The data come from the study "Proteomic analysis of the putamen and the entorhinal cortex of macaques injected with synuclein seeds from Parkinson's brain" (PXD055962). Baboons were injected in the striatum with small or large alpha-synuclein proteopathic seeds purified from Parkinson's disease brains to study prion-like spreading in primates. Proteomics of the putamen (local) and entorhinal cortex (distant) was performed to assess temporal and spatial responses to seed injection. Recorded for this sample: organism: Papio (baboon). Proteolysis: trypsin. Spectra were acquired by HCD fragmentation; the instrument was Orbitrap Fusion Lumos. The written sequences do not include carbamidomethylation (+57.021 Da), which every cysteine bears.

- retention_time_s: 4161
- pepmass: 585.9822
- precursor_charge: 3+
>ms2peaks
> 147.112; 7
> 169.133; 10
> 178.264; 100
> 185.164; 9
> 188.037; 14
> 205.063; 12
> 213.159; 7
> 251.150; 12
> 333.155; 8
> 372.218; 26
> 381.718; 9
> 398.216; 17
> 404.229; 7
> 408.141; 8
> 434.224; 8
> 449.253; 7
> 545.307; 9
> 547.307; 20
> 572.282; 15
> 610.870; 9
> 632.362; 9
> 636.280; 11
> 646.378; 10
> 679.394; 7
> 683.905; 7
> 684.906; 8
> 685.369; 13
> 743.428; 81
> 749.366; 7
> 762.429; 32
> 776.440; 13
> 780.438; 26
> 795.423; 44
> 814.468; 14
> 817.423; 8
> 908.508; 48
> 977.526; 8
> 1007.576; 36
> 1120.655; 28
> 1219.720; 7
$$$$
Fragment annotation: 147.112 y1 +K; 632.362 y5; 795.423 y6 +Y; 398.216 y6^2; 908.508 y7 +L; 1007.576 y8 +V; 1120.655 y9 +L; 1219.720 y10 +V; 683.905 y11^2 +F; 776.440 y14^2 +GGA; 205.063 b2 +GM[+15.9949]; 636.280 b7; 749.366 b8 +L; 572.282 b7-CH4SO; 685.369 b8-CH4SO; 333.155 int. GGAF; 408.141 int. YDE
Proposed peptides:
- GM[+15.9949]GGAFVLVLYDEIKK (more likely than not)
- GM[+15.9949]GGAFVLVLYDELKK (less likely)
Leucine and isoleucine cannot be told apart here.
Probable second peptide in the scan: IHFPLATYAPVISAEK [z=3] - 251.150 b2; 434.224 y4; 547.307 y5; 646.378 y6; 679.394 b6; 743.428 y7; 780.438 b7; 814.468 y8; 977.526 y9